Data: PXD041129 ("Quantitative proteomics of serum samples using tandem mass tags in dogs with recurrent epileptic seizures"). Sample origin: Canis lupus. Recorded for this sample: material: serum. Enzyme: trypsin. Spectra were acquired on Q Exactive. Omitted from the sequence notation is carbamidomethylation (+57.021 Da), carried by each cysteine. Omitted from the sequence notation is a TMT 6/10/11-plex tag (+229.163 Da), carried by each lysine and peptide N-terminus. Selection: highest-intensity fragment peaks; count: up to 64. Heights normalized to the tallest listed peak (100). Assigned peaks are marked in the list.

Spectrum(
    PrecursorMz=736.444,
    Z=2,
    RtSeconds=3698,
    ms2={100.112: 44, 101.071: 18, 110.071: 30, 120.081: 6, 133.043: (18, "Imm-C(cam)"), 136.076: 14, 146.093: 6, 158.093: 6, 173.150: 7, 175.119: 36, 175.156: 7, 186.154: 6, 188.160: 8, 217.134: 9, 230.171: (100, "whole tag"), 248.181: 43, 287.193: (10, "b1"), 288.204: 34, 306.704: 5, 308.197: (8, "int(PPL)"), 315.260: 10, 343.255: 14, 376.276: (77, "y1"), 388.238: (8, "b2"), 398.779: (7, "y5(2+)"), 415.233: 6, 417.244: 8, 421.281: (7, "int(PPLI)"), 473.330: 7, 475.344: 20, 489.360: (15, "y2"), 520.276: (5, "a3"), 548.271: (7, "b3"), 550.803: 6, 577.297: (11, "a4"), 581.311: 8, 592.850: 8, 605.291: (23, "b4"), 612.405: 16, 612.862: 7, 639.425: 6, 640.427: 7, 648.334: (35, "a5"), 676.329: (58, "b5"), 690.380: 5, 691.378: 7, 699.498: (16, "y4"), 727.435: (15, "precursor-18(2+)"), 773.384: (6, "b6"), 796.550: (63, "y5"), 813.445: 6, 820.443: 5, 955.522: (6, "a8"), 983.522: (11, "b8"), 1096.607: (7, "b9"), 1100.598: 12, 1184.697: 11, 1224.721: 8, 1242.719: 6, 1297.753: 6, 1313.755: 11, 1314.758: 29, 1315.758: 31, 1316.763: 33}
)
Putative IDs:
1) GTCGAPPLIK, 90%
Explained intensity: 47%; Bond coverage: 8 of 9; Precursor neutral mass: 1470.873 Da; Order not fixed by the main ion series: P7-L8